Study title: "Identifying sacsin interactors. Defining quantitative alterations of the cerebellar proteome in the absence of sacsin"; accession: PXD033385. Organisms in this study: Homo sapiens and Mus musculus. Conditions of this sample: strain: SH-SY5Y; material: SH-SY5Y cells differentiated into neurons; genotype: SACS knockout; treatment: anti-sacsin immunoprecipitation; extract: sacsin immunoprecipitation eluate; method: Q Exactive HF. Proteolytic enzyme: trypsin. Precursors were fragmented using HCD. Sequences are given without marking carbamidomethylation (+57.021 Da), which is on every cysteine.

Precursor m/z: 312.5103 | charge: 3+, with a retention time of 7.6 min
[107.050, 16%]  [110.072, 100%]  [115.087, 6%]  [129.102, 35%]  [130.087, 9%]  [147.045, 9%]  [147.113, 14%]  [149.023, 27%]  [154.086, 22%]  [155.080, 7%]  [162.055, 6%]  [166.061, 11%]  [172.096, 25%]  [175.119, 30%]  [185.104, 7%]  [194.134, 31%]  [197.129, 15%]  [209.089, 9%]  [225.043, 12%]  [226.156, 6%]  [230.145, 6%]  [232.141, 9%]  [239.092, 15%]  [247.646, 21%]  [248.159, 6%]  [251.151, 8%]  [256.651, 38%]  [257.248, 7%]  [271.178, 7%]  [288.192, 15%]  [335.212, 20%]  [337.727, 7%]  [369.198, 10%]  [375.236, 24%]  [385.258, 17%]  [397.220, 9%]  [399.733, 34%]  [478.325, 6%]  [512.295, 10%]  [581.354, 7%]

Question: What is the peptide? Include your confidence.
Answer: HEAGRPLR, 99%

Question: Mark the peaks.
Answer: imm. H (110.072), y1 (175.119), y6(2+) (335.212), y3 (385.258), y7(2+) (399.733), y5-NH3 (581.354)

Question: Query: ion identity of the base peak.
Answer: m/z 110.072 is due to imm. H, that is, the immonium ion of histidine.

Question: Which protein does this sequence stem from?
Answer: Isoform 2 of Phosphatidylinositol N-acetylglucosaminyltransferase subunit Q (PIGQ, Q9BRB3-2, Homo sapiens), residues 520 to 527.

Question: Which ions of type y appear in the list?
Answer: y1, y3, y6 and y7.